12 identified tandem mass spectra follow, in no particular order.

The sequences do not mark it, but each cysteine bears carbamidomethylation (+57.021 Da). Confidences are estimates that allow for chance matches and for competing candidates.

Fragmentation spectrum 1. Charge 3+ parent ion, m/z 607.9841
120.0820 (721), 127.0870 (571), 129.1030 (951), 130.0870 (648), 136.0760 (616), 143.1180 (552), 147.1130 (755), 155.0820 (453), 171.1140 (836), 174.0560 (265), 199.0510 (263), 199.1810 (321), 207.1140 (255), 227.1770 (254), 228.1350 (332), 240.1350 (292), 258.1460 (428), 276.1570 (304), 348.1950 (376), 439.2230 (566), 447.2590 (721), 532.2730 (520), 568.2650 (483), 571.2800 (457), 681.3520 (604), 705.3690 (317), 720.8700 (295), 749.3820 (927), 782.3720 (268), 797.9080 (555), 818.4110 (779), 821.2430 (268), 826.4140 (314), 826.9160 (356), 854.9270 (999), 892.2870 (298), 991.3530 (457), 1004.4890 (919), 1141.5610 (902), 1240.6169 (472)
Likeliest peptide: LGGPGSIVHWHLEYEK, very high
Peak identities: 147.1130: y1 | 276.1570: y2 | 439.2230: y3 | 568.2650: y4 | 681.3520: y5 | 818.4110: y6 | 1004.4890: y7 | 1141.5610: y8 | 571.2800: y8++ | 1240.6169: y9 | 720.8700: y11++ | 749.3820: y12++ | 797.9080: y13++ | 532.2730: y13+++ | 826.4140: y14++ | 854.9270: y15++ | 171.1140: b2 | 228.1350: b3 | 129.1030: y1-H2O | 130.0870: y1-NH3 | 258.1460: y2-H2O | 143.1180: a2 | 127.0870: internal GP-CO | 155.0820: internal GP | 136.0760: imm(Y) | 826.9160: y14++ iso1

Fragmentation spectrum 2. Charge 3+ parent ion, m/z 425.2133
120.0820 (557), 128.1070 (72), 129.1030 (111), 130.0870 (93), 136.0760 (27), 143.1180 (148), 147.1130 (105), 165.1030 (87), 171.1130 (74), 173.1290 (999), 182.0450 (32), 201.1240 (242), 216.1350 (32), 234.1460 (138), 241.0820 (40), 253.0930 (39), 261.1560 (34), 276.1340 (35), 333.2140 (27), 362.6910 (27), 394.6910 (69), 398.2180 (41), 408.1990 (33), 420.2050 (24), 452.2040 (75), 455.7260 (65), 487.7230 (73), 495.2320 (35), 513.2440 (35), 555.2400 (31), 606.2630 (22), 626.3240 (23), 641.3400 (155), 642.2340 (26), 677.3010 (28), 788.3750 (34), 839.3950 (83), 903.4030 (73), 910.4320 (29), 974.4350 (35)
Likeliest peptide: SLVADM(ox)GNHVSK, very high
Peak identities: 147.1130: y1 | 234.1460: y2 | 333.2140: y3 | 641.3400: y6 | 788.3750: y7 | 394.6910: y7++ | 903.4030: y8 | 452.2040: y8++ | 974.4350: y9 | 487.7230: y9++ | 201.1240: b2 | 129.1030: y1-H2O | 130.0870: y1-NH3 | 216.1350: y2-H2O | 362.6910: y7-CH4SO++ | 420.2050: y8-CH4SO++ | 455.7260: y9-CH4SO++ | 173.1290: a2 | 143.1180: internal VA-CO | 171.1130: internal VA | 408.1990: internal GNHV

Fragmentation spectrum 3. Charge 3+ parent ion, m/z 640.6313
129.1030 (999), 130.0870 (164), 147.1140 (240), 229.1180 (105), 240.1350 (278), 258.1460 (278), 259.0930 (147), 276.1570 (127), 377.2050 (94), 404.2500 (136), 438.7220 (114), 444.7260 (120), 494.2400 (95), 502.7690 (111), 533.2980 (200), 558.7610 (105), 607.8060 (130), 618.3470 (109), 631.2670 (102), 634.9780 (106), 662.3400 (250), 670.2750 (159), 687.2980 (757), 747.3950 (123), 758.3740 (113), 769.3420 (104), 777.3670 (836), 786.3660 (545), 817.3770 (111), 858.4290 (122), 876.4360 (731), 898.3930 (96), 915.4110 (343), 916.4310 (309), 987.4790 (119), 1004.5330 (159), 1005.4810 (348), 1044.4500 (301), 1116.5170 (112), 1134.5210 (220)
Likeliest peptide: KENEGEVEEVDEEKEK, very high
Peak identities: 147.1140: y1 | 276.1570: y2 | 404.2500: y3 | 533.2980: y4 | 662.3400: y5 | 777.3670: y6 | 876.4360: y7 | 438.7220: y7++ | 1005.4810: y8 | 1134.5210: y9 | 258.1460: b2 | 687.2980: b6 | 786.3660: b7 | 915.4110: b8 | 1044.4500: b9 | 129.1030: y1-H2O | 130.0870: y1-NH3 | 858.4290: y7-H2O | 494.2400: y8-H2O++ | 1116.5170: y9-H2O | 558.7610: y9-H2O++ | 240.1350: b2-H2O | 670.2750: b6-NH3 | 769.3420: b7-NH3 | 758.3740: a7 | 229.1180: internal EV | 259.0930: internal EE

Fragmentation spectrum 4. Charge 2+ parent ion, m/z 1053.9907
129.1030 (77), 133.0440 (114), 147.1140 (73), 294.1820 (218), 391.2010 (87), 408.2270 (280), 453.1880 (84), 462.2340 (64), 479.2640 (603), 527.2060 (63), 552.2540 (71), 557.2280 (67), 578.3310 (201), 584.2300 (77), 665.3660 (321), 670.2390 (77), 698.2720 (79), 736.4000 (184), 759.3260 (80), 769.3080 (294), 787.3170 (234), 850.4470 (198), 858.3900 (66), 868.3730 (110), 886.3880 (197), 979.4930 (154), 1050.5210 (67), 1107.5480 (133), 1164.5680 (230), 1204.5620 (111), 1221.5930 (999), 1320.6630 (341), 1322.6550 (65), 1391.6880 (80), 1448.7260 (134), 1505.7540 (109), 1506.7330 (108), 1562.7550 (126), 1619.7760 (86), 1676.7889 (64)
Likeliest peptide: VGCGGGGGGGAVGGGAENASVANFK, very high
Peak identities: 147.1140: y1 | 294.1820: y2 | 408.2270: y3 | 479.2640: y4 | 578.3310: y5 | 665.3660: y6 | 736.4000: y7 | 850.4470: y8 | 979.4930: y9 | 1050.5210: y10 | 1107.5480: y11 | 1164.5680: y12 | 1221.5930: y13 | 1320.6630: y14 | 1391.6880: y15 | 1448.7260: y16 | 1505.7540: y17 | 1562.7550: y18 | 1619.7760: y19 | 1676.7889: y20 | 787.3170: b11 | 886.3880: b12 | 391.2010: y3-NH3 | 462.2340: y4-NH3 | 1204.5620: y13-NH3 | 527.2060: b7-H2O | 584.2300: b8-H2O | 698.2720: b10-H2O | 769.3080: b11-H2O | 868.3730: b12-H2O | 129.1030: a2 | 759.3260: a11 | 858.3900: a12 | 133.0440: imm(C(cam))

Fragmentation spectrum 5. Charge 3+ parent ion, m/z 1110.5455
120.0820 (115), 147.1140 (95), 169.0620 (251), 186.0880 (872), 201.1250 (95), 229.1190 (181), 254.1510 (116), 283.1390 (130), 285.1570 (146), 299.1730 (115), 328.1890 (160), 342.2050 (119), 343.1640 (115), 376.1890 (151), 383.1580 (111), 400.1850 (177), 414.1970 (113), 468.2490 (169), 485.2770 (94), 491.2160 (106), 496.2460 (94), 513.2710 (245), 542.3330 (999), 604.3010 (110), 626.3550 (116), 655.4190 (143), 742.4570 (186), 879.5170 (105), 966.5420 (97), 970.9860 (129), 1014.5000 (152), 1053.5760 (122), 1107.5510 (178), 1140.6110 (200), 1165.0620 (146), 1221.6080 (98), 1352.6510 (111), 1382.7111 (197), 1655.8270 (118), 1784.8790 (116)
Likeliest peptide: GQVDLLDFIDWSGVECLNQSSSHSLPNALK, very high
Peak identities: 147.1140: y1 | 542.3330: y5 | 655.4190: y6 | 742.4570: y7 | 879.5170: y8 | 966.5420: y9 | 1053.5760: y10 | 1140.6110: y11 | 1382.7111: y13 | 1655.8270: y15 | 1784.8790: y16 | 970.9860: y18++ | 1014.5000: y19++ | 1107.5510: y20++ | 1165.0620: y21++ | 1221.6080: y22++ | 1352.6510: y24++ | 186.0880: b2 | 285.1570: b3 | 400.1850: b4 | 513.2710: b5 | 626.3550: b6 | 169.0620: b2-NH3 | 383.1580: b4-NH3 | 496.2460: b5-NH3 | 485.2770: a5 | 201.1250: internal SL | 229.1190: internal DL | 299.1730: internal NAL | 328.1890: internal VDL | 342.2050: internal DLL | 343.1640: internal QVD | 376.1890: internal LDF | 491.2160: internal DFID | 120.0820: imm(F)

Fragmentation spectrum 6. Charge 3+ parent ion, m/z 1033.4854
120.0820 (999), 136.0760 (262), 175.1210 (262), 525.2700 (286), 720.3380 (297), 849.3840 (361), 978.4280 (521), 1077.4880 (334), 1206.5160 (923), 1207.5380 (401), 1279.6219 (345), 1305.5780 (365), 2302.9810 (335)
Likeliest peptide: VGPDGVLSIESSSSFETTVEVEEGMEIDR, high
Peak identities: 175.1210: y1 | 720.3380: y6 | 849.3840: y7 | 978.4280: y8 | 1077.4880: y9 | 1206.5160: y10 | 1305.5780: y11 | 525.2700: b6 | 120.0820: imm(F)

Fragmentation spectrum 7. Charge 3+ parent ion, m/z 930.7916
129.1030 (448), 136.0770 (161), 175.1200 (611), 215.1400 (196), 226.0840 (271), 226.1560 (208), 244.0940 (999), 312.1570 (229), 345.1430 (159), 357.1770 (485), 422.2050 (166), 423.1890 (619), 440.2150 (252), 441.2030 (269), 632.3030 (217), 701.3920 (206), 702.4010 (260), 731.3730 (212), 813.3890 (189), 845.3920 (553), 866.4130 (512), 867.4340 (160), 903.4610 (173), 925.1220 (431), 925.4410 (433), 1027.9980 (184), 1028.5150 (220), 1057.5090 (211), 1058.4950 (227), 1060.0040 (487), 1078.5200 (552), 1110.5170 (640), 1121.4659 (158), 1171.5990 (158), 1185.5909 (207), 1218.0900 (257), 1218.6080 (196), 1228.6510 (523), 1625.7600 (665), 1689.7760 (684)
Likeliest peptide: QDITITGASTLPKDEVDQM(ox)VQEAER, high
Peak identities: 175.1200: y1 | 632.3030: y5 | 731.3730: y6 | 1689.7760: y14 | 845.3920: y14++ | 1060.0040: y19++ | 1110.5170: y20++ | 244.0940: b2 | 357.1770: b3 | 813.3890: y14-CH4SO++ | 1027.9980: y19-CH4SO++ | 226.0840: b2-H2O | 440.2150: b4-H2O | 441.2030: b4-NH3 | 925.1220: prec-NH3+++ | 215.1400: internal IT | 226.1560: internal PK

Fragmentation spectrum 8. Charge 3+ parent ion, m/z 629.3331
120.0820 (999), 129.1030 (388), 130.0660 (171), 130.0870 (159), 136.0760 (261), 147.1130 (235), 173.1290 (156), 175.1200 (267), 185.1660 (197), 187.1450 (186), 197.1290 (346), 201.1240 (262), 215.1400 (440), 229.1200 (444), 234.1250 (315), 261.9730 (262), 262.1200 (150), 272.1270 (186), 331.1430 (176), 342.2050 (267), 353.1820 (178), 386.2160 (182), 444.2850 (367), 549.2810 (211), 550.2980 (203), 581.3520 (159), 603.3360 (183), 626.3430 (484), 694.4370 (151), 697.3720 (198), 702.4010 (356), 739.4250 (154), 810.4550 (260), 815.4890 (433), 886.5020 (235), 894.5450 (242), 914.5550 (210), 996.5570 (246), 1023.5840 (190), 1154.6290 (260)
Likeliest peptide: ELQDFVMESIIHPTVK, high
Peak identities: 147.1130: y1 | 444.2850: y4 | 581.3520: y5 | 694.4370: y6 | 894.5450: y8 | 1023.5840: y9 | 1154.6290: y10 | 129.1030: y1-H2O | 130.0870: y1-NH3 | 353.1820: b3-H2O | 215.1400: a2 | 120.0820: imm(F)

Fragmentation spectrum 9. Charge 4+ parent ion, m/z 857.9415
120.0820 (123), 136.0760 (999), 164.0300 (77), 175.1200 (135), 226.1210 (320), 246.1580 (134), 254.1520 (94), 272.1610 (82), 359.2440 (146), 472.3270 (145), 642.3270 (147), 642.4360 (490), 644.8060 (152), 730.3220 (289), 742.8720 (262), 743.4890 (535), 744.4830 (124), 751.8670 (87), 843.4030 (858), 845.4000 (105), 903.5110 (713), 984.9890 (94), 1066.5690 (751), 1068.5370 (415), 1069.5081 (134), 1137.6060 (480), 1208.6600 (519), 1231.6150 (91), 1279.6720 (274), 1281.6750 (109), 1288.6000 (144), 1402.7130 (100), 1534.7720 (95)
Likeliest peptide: ASAYAHELPQYGLTVGLTNYAAAYCTGLLLAR, high
Peak identities: 175.1200: y1 | 246.1580: y2 | 359.2440: y3 | 472.3270: y4 | 642.4360: y6 | 743.4890: y7 | 903.5110: y8 | 1066.5690: y9 | 1137.6060: y10 | 1208.6600: y11 | 1279.6720: y12 | 730.3220: b7 | 843.4030: b8 | 1068.5370: b10 | 1288.6000: b12 | 644.8060: b12++ | 751.8670: b14++ | 742.8720: b14-H2O++ | 984.9890: b19-H2O++ | 226.1210: internal PQ | 254.1520: internal GLT-H2O | 272.1610: internal GLT | 136.0760: imm(Y)

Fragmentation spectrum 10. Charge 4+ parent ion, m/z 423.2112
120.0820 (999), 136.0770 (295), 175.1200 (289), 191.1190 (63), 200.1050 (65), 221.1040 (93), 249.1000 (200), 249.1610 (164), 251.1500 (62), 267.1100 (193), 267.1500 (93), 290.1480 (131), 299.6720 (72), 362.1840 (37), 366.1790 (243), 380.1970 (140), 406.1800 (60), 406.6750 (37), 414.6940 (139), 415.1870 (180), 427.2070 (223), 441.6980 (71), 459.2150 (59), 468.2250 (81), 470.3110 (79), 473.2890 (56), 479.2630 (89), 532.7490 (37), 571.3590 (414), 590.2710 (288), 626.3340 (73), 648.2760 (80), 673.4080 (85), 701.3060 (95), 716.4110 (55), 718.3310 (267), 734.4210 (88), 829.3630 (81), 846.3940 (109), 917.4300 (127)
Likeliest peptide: VEHLFFAQQYHDR, very high
Peak identities: 175.1200: y1 | 290.1480: y2 | 427.2070: y3 | 590.2710: y4 | 718.3310: y5 | 846.3940: y6 | 917.4300: y7 | 459.2150: y7++ | 532.7490: y8++ | 366.1790: b3 | 479.2630: b4 | 626.3340: b5 | 701.3060: y5-NH3 | 829.3630: y6-NH3 | 414.6940: y6-H2O++ | 415.1870: y6-NH3++ | 200.1050: internal AQ | 249.1000: internal EH-H2O | 251.1500: internal HL | 267.1100: internal EH | 362.1840: internal EHL-H2O | 380.1970: internal EHL | 120.0820: imm(F) | 136.0770: imm(Y)

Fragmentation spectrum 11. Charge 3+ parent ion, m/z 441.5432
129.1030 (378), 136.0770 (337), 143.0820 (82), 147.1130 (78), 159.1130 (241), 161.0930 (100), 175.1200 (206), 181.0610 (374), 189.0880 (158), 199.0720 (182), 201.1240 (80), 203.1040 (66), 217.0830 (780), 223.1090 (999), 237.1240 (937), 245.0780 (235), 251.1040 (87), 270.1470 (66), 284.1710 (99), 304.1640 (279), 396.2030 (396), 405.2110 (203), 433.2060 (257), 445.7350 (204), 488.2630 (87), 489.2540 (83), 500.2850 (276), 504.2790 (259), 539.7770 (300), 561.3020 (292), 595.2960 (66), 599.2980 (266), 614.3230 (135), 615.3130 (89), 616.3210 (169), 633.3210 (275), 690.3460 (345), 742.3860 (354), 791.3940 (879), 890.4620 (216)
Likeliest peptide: DETSVTEKEER, very high
Peak identities: 175.1200: y1 | 304.1640: y2 | 433.2060: y3 | 561.3020: y4 | 690.3460: y5 | 791.3940: y6 | 396.2030: y6++ | 890.4620: y7 | 445.7350: y7++ | 489.2540: y8++ | 539.7770: y9++ | 245.0780: b2 | 595.2960: y10-H2O++ | 217.0830: a2 | 161.0930: internal TS-CO | 189.0880: internal TS | 201.1240: internal VT

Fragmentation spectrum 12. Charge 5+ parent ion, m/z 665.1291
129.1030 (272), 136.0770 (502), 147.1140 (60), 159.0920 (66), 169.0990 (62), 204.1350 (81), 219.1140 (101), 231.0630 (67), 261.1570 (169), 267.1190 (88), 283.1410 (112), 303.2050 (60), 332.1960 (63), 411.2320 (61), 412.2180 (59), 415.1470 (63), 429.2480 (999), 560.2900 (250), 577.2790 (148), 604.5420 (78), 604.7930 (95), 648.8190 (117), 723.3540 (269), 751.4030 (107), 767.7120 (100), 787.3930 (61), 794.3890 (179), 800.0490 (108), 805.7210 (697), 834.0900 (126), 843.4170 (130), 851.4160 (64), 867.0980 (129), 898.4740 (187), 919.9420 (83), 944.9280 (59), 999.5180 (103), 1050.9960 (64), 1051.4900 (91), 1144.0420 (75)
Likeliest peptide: KWNVCVVGTHDLYEHPHINDLAYMPANK, high
Peak identities: 147.1140: y1 | 261.1570: y2 | 332.1960: y3 | 429.2480: y4 | 560.2900: y5 | 723.3540: y6 | 794.3890: y7 | 787.3930: b6 | 648.8190: b11++ | 851.4160: b14++ | 919.9420: b15++ | 805.7210: b20+++ | 843.4170: b21+++ | 867.0980: b22+++ | 129.1030: y1-H2O | 412.2180: y4-NH3 | 169.0990: internal PA | 283.1410: internal PAN | 577.2790: internal PHIND | 136.0770: imm(Y) | 159.0920: imm(W)

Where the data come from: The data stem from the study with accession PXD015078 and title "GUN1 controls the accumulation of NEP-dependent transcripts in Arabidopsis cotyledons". Species of origin: Arabidopsis thaliana. The sample was digested using trypsin. For these measurements the instrument was Q Exactive.